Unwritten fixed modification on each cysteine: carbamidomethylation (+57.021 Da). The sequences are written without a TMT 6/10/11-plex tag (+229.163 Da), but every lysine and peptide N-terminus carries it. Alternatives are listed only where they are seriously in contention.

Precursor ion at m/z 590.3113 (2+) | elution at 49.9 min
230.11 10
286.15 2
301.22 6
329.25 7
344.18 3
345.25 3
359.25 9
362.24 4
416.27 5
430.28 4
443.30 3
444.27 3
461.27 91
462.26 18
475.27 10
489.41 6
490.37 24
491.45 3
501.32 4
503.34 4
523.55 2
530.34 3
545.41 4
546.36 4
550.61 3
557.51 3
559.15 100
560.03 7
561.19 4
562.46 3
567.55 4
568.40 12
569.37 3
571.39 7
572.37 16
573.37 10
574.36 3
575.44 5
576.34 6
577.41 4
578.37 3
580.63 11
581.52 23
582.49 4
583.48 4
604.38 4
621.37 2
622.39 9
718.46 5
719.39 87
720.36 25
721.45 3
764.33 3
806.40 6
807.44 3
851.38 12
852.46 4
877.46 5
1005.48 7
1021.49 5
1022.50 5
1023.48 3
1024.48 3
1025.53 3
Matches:
1. VSSTN[+0.9840]SAQR 0.99
Mods: deamidation on N5
Calculated monoisotopic mass: 1178.6094 Da
Precursor mass error: -1.2 ppm
Intensity explained: 49%
Cleavages seen: 8 of 8
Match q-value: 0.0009
From protein: Prepilin-type N-terminal cleavage/methylation domain-containing protein (SEA0045, Q8GIS7)
Protein positions: 60-68
Species: Synechococcus elongatus
Observed mass: 1178.608 Da
Assigned peaks:
461.27: y4
719.39: b5
720.36: b5 isotope
581.52: parent-H2O^2
462.26: y4 isotope
851.38: y8
475.27: a3
329.25: b1
1005.48: b8
301.22: a1
806.40: b6
877.46: b7
416.27: b2
852.46: y8 isotope
503.34: b3
604.38: b4
444.27: y4-NH3
443.30: y4-H2O
807.44: b6 isotope
764.33: y7
286.15: y2-NH3

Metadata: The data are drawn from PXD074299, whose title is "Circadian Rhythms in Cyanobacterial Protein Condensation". Sample source (organism): Synechococcus elongatus PCC 7942 = FACHB-805. The peptides result from digestion with trypsin. Data were collected with CID fragmentation on Orbitrap Fusion Lumos. Fragment tolerance: 0.5 m/z.